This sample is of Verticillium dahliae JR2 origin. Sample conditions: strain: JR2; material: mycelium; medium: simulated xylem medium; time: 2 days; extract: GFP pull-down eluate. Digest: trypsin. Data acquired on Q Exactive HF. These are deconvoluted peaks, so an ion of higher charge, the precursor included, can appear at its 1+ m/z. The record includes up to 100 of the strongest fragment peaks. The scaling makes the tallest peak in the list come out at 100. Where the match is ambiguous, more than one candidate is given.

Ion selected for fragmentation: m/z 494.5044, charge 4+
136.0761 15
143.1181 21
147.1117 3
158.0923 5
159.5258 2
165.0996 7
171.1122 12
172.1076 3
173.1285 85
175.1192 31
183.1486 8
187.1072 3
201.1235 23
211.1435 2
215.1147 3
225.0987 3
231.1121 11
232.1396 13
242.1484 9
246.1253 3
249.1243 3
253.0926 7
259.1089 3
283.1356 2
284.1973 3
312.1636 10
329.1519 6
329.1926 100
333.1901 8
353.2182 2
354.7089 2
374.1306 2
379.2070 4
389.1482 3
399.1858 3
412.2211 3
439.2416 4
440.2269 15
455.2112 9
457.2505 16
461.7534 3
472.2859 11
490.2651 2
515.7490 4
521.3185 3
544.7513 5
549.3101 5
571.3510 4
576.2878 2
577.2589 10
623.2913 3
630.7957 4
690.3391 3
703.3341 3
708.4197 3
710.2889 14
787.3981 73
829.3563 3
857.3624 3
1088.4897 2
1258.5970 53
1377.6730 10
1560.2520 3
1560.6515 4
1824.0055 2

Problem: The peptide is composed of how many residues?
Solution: It has 17 residues.

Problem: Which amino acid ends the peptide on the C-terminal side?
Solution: It is arginine (R).

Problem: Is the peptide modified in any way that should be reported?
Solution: Yes. Modification entry: carbamidomethylation on C9.

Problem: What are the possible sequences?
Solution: AVIQHPSHC(cam)LDFLQPGR - very strong

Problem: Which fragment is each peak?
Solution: 143.12 [a(2)]; 158.09 [y(1)-NH3]; 165.10 [y(3)++]; 171.11 [b(2)]; 175.12 [y(1)]; 215.11 [y(2)-NH3]; 225.10 [internal SH]; 232.14 [y(2)]; 242.15 [internal IQ]; 284.20 [b(3)]; 312.16 [y(3)-NH3]; 329.19 [y(3)]; 379.21 [internal IQH]; 389.15 [internal C(cam)LD]; 439.24 [y(4)-H2O]; 440.23 [y(4)-NH3]; 457.25 [y(4)]; 515.75 [b(9)++]; 521.32 [a(5)]; 549.31 [b(5)]; 703.33 [b(12)++]; 710.29 [internal PSHC(cam)LD]; 1258.60 [b(11)]